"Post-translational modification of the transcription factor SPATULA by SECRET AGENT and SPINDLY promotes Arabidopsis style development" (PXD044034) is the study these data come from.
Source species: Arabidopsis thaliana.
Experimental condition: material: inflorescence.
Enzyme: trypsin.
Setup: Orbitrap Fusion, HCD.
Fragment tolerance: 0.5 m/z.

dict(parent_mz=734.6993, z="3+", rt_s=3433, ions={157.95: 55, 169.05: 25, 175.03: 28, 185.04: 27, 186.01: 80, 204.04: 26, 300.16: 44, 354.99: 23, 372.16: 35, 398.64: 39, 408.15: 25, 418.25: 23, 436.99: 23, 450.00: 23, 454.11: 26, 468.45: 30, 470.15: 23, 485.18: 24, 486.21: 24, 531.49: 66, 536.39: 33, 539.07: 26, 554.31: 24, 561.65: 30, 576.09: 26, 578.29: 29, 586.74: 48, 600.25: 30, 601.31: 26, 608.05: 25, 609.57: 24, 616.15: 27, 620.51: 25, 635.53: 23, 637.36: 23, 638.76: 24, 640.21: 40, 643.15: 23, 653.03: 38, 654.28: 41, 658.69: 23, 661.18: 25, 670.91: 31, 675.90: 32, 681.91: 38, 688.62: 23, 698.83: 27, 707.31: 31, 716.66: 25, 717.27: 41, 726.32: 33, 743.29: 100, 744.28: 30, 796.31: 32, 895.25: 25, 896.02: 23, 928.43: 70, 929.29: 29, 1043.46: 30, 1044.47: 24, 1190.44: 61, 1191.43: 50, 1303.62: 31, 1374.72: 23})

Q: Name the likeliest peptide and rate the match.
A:
* NANITGEQALFDGQPDLKDR (almost certain)

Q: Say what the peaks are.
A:
- 157.95: a2
- 169.05: b2-NH3
- 175.03: y1
- 186.01: b2
- 300.16: b3
- 372.16: y6++
- 418.25: y3
- 531.49: y4
- 554.31: b6-NH3
- 743.29: y6
- 744.28: y6 isotope
- 895.25: y16++
- 928.43: y8
- 929.29: y8 isotope
- 1043.46: y9
- 1190.44: y10
- 1191.43: y10 isotope
- 1303.62: y11
- 1374.72: y12